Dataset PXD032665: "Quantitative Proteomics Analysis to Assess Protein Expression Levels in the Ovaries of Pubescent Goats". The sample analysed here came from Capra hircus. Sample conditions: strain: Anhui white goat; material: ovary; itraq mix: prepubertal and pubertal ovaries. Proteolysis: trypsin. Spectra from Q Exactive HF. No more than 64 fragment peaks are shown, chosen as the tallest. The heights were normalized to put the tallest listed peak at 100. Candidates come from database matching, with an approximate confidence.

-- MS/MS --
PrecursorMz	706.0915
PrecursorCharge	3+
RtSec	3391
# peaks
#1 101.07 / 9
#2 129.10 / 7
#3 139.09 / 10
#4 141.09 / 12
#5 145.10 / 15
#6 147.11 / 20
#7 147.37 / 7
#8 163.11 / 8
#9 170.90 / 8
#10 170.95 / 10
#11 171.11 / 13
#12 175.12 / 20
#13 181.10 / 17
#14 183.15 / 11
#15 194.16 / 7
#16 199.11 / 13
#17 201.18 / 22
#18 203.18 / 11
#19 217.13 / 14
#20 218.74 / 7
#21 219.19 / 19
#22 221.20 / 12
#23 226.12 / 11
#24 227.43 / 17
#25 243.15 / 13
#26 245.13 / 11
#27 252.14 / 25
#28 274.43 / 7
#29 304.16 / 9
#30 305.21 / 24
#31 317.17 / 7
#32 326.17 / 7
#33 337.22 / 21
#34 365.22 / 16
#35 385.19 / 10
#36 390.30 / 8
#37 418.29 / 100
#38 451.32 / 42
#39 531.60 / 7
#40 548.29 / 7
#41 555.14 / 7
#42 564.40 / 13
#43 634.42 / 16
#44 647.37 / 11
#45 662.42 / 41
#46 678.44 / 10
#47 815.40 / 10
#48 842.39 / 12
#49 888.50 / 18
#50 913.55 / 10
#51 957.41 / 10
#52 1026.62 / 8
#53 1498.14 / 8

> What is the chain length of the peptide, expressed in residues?
14 residues.

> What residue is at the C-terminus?
Lysine, written K.

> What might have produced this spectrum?
[+304.2054]-LPFPPGLPTVDNIK[+304.2054] [confident, 99%]

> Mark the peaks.
cleaved tag = 305.21 | internal-PPGL = 365.22 | a1 = 390.30 | b1 = 418.29 | y1 = 451.32 | y2 = 564.40 | a3 = 634.42 | b3 = 662.42 | y3 = 678.44 | b6 = 913.55 | b7 = 1026.62

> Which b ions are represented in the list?
b1, b3, b6 and b7.

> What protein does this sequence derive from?
Extracellular matrix protein 1 (A0A8C2NFP9), residues 313 to 326 (other genes whose proteins hold it: 1).

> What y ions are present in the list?
y1, y2 and y3.

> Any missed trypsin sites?
No missed sites.